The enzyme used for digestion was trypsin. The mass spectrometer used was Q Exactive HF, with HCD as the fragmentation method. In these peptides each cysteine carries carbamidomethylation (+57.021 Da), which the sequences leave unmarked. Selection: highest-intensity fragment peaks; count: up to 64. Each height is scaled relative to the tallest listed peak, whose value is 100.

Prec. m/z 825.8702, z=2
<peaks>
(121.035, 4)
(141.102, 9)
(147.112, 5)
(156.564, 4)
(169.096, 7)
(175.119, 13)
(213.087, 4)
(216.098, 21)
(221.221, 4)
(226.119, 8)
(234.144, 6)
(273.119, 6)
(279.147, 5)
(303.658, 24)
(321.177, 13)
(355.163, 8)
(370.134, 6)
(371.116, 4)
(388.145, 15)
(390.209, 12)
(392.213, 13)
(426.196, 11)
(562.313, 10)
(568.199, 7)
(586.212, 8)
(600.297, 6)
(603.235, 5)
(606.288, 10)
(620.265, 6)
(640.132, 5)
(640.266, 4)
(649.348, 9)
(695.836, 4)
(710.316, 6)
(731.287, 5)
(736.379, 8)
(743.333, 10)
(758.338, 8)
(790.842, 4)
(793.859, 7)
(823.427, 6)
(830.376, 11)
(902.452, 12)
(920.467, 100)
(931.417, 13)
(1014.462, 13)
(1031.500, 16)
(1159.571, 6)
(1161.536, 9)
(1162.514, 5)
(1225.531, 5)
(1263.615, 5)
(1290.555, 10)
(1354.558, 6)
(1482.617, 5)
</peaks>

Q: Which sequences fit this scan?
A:
#1 APQEFM[+15.9949]TSHSEAGSR 90%

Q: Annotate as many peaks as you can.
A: 175.119 is y1 | 390.209 is y4 | 606.288 is y6 | 743.333 is y7 | 830.376 is y8 | 931.417 is y9 | 1225.531 is y11 | 1354.558 is y12 | 1482.617 is y13 | 169.096 is b2 | 426.196 is b4 | 1014.462 is y10-64 | 279.147 is b3-18 | 141.102 is a2 | 793.859 is prec-64^2+ | 216.098 is internal AGS

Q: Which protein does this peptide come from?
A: ADP-dependent glucokinase (ADPGK, Q9BRR6, Homo sapiens), residues 429 to 443.

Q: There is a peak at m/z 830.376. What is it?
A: The signal at m/z 830.376 corresponds to y8, namely the last 8 residues (SHSEAGSR), charge 1+.

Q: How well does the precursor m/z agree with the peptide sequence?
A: m/z (calc) = 825.8625; error = +9.4 ppm.